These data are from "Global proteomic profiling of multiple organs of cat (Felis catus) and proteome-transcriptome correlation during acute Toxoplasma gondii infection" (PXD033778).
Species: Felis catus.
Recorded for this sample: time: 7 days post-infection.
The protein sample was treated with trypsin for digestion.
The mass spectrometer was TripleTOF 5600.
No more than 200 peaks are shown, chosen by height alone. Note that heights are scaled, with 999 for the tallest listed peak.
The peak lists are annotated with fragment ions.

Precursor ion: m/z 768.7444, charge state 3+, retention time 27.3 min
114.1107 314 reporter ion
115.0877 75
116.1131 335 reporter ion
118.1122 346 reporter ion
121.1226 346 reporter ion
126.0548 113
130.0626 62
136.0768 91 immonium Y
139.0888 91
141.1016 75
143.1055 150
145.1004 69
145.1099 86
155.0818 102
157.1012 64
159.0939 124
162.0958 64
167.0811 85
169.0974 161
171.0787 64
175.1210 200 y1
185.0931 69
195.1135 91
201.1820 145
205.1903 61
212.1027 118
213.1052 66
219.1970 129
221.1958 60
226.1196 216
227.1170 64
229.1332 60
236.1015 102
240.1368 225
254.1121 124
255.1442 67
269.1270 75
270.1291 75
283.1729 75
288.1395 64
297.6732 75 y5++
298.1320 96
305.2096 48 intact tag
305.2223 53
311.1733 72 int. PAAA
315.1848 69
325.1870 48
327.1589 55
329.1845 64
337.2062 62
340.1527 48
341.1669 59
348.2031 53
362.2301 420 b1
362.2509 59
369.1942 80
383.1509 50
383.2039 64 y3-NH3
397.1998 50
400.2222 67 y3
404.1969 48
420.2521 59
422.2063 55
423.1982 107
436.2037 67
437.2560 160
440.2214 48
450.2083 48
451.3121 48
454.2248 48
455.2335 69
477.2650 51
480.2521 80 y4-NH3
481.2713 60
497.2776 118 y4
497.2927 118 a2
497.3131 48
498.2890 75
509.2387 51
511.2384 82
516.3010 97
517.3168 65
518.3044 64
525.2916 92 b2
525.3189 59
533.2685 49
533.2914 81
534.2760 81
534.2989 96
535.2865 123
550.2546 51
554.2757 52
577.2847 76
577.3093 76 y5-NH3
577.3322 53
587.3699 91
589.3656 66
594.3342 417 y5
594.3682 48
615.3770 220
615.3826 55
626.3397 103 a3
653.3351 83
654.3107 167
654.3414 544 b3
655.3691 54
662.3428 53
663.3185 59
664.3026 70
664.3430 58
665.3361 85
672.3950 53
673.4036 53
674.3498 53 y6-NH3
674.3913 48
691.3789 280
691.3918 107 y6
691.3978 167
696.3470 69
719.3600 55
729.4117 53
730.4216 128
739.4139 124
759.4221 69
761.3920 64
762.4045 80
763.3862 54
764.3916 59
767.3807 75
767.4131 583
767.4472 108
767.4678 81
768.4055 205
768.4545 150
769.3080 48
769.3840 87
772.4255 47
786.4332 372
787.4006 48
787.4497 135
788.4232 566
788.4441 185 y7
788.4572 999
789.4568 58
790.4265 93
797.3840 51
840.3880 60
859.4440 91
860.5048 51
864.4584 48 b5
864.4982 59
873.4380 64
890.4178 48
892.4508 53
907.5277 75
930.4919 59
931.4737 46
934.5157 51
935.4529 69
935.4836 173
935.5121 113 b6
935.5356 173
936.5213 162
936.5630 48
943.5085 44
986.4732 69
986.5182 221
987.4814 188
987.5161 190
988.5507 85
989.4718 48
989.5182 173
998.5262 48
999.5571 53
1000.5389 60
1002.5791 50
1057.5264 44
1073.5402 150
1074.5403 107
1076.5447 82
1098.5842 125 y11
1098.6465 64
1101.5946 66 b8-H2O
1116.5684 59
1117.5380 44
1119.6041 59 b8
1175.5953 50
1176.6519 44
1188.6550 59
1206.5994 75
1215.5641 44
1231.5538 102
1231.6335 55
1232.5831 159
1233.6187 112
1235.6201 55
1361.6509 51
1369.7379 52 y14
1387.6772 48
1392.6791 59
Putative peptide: [iTRAQ8plex]-GYELPAPSSPAAAPPPPPQR, probability 0.99
PTMs: an iTRAQ 8-plex tag on the N-terminus | Elemental formula: C98[13C]7H162N27[15N]O30 | Mass error: -4.5 ppm | Share of listed intensity explained: 22% | Cleavages seen: 13 of 19 | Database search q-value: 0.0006 | Protein's organism: Felis catus | Observed mass: 2303.211 Da